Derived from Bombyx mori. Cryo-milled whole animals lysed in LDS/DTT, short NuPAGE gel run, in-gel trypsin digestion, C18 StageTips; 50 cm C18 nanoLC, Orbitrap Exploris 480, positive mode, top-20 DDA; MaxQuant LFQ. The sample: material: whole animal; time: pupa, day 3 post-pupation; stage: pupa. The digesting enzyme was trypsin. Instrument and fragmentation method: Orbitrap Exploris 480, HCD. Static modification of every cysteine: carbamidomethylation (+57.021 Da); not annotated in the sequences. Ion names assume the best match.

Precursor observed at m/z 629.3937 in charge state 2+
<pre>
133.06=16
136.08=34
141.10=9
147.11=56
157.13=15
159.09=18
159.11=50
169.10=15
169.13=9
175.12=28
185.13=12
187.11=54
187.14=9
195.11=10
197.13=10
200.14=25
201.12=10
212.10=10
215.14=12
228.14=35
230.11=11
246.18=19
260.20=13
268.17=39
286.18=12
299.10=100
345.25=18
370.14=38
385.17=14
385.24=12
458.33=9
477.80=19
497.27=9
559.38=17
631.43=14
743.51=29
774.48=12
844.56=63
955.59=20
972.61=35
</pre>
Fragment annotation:
844.56	y(8)
147.11	y(1)
187.11	b(2)
159.11	a(2)
268.17	b(3)-H2O
228.14	int(VQ)
972.61	y(9)
743.51	y(7)
200.14	int(VQ-CO)
955.59	y(9)-NH3
246.18	y(2)
477.80	y(9)-H2O++
345.25	y(3)
559.38	y(5)
169.10	b(2)-H2O
157.13	int(IA-CO)
185.13	int(IA)
215.14	int(TI)
286.18	b(3)
230.11	int(QT)
197.13	int(TI-H2O)
212.10	int(QT-H2O)
458.33	y(4)
497.27	b(5)-H2O
Best match: VSVQTIATIVVK
Match confidence: 99%
Other contenders: none
Modified residues: none | Calculated monoisotopic mass: 1256.7704 Da | Intensity explained: 63% | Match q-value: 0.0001 | Neutral mass: 1256.773 Da | Order taken from the database: V1-S2, I6-A7